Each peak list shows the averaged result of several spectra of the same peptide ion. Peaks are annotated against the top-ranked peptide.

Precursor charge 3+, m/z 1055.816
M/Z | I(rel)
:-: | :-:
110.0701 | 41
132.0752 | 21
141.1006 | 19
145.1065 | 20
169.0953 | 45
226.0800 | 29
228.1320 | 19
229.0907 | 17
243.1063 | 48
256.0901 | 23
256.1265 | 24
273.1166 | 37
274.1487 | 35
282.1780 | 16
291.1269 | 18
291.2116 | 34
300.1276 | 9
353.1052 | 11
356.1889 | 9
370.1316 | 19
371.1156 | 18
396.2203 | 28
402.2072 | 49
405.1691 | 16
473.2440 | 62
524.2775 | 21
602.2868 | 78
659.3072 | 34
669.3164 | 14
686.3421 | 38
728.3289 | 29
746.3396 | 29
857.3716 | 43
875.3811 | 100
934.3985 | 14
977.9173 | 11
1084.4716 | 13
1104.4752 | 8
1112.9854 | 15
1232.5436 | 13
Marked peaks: 291.1269 y3 +QGS, 405.1691 y4 +N, 686.3421 y7 +PAL, 274.1487 b1 +[iTRAQ4plex]-E, 402.2072 b2 +Q, 473.2440 b3 +A, 602.2868 b4 +E, 659.3072 b5 +G, 746.3396 b6 +S, 875.3811 b7 +E, 934.3985 b17^2, 977.9173 b18^2 +S, 1084.4716 b20^2 +VN, 1112.9854 b21^2 +G, 273.1166 y3-H2O, 669.3164 y7-NH3, 728.3289 b6-H2O, 857.3716 b7-H2O, 1104.4752 b21-NH3^2, 141.1006 int. PA-CO, 169.0953 int. PA, 228.1320 int. LN, 243.1063 int. NQ, 256.1265 int. PAS, 282.1780 int. PAL, 300.1276 int. NQG, 356.1889 int. LNQ, 396.2203 int. PALN, 524.2775 int. PALNQ, 110.0701 imm H, 145.1065 intact tag
Peptide matches:
* [iTRAQ4plex]-EQAEGSEPTSGTEGPEHSVNGPASPALNQGS - good
Mods: an iTRAQ 4-plex tag on the N-terminus
Formula: C126[13C]3H201N38[15N]O54
Calculated monoisotopic mass: 3164.4252 Da
Cleavages seen: 14 of 30
Residues the ladder does not order: P8-H17, V19-N20, P22-S24, P25-L27, Q29-S31

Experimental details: The sample derives from Plasmodium falciparum. The fragments were produced by HCD.